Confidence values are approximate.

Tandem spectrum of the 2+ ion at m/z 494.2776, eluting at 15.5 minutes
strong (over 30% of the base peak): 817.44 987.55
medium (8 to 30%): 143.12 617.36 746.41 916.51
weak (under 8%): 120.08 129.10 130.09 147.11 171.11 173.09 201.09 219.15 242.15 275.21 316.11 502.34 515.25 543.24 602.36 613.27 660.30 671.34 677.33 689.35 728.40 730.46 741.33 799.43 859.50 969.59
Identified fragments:
- 147.11: y1
- 275.21: y2
- 502.34: y5
- 617.36: y6
- 746.41: y7
- 817.44: y8
- 916.51: y9
- 171.11: b2
- 242.15: b3
- 543.24: b6
- 129.10: y1-18
- 130.09: y1-17
- 728.40: y7-18
- 799.43: y8-18
- 143.12: a2
- 515.25: a6
- 987.55: prec
- 173.09: int(AE-28)
- 201.09: int(AE)
- 316.11: int(AED)
Possible identities:
1. AVAEDGGLKK [99%]
Modified residues: none
Monoisotopic mass: 986.5397 Da
Matched intensity: 91%
Cleavages seen: 8 of 9
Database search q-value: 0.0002
From protein: DCN1-like protein 5 (DCUN1D5, Q9BTE7)
Residues: 15-24
Protein's organism: Homo sapiens
Order not shown by the fragments: G7-L8

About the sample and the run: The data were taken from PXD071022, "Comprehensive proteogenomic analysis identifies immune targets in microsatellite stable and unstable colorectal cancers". Taxon: Homo sapiens. Recorded for this sample: material: primary tumor tissue (colon); clinical group: colorectal adenocarcinoma; extract: HLA class I peptides (W6/32 immunoprecipitation). Sample preparation did not include digestion with a protease. The mass spectrometer was Orbitrap Ascend.